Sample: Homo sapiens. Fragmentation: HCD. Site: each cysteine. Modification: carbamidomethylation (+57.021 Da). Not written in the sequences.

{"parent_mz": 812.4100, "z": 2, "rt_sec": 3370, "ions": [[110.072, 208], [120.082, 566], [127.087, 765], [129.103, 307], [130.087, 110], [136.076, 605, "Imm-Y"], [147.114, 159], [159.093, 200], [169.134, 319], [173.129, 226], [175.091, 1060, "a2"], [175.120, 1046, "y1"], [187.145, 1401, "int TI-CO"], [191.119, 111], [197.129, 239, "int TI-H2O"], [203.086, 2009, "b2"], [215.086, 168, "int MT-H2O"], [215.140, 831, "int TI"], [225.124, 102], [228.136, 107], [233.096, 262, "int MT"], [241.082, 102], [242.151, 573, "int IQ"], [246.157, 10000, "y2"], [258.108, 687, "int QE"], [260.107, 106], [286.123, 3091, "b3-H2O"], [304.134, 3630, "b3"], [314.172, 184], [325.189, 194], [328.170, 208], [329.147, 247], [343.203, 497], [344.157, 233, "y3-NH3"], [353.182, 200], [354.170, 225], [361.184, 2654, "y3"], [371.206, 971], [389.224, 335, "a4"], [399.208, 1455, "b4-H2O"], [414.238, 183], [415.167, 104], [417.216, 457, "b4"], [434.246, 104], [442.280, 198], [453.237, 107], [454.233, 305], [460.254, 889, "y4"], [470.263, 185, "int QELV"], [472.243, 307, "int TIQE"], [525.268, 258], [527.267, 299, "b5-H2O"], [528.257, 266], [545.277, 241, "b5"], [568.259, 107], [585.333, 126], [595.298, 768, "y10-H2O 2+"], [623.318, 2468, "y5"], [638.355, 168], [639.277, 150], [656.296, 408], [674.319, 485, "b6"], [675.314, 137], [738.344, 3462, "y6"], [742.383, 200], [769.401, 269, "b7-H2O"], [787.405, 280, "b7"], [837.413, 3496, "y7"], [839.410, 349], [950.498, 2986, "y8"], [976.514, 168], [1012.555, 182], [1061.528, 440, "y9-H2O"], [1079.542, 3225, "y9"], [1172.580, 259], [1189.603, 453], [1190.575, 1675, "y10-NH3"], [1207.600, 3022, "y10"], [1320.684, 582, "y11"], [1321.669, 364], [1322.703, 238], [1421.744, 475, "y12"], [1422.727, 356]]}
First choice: AMTIQELVDYVN[Deamidated]AR - 99%
Modifications: deamidation on N12 | Precursor error: +4.9 ppm | Matched intensity: 83% | Organism: Homo sapiens | Measured neutral mass: 1622.805 Da